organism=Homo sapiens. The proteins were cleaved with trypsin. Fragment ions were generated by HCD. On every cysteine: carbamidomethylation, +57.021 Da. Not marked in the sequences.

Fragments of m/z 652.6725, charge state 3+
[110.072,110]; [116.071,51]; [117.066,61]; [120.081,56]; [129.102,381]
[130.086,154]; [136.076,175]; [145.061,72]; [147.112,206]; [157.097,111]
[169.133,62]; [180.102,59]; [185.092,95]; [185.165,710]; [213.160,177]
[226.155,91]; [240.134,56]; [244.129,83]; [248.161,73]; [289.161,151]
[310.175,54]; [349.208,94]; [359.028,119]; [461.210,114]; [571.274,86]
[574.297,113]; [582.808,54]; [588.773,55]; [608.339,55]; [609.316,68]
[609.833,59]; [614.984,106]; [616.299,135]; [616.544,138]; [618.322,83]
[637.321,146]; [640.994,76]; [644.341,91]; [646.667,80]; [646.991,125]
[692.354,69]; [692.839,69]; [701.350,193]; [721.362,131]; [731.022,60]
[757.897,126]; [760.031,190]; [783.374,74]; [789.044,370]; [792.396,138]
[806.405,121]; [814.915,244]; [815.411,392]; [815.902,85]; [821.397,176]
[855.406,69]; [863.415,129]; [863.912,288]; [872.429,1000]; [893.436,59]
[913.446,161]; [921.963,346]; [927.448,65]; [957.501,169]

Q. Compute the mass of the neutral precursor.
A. Applying (m/z − 1.00728) × 3 yields 1954.996 Da.

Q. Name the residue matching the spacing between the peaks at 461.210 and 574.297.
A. Here the gap is 113.087, a match for leucine or isoleucine (L/I) with its residue mass of 113.084.

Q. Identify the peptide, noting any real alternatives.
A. IVDNLQSRHTAFIGDRN (99%)

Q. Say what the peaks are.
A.
mz,ion
289.16,y_2
461.21,y_4
574.30,y_5
721.36,y_6
792.40,y_7
637.32,y_11 2+
701.35,y_12 2+
757.90,y_13 2+
814.92,y_14 2+
872.43,y_15 2+
921.96,y_16 2+
213.16,b_2
582.81,b_10 2+
618.32,b_11 2+
692.84,y_12-NH3 2+
806.41,y_14-NH3 2+
863.42,y_15-H2O 2+
863.91,y_15-NH3 2+
913.45,y_16-NH3 2+
310.18,b_3-H2O
609.32,b_11-H2O 2+
185.17,a_2
646.67,precursor-H2O 3+
646.99,precursor-NH3 3+
110.07,immonium H
120.08,immonium F
815.41,y_14 2+ 13C

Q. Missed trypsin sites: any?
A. 2, on the C-terminal side of R8 and R16.

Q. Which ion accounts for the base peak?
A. At m/z 872.429: y_15 2+, corresponding to the last 15 residues (DNLQSRHTAFIGDRN), charge 2+.

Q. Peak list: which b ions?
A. b2, b10 and b11.

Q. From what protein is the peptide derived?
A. Phosphopantothenate--cysteine ligase (PPCS, Q9HAB8), residues 295 to 311.